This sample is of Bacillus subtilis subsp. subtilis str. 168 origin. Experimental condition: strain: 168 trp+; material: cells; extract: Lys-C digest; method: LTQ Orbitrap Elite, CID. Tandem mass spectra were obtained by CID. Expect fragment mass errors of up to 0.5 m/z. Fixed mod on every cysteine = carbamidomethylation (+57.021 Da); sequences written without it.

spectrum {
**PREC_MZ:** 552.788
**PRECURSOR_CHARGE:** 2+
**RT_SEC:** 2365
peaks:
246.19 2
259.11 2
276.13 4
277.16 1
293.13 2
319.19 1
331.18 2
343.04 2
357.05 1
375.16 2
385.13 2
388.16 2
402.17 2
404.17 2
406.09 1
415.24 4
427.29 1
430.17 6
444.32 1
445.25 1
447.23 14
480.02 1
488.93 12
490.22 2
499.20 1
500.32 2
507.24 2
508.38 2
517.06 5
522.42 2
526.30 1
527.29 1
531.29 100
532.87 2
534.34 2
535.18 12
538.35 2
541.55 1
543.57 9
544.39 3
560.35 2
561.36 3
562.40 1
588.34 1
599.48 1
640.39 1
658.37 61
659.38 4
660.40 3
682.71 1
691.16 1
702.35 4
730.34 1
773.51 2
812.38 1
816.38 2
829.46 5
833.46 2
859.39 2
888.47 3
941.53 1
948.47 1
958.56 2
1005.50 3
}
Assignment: no peptide assigned
Observed mass: 1103.561 Da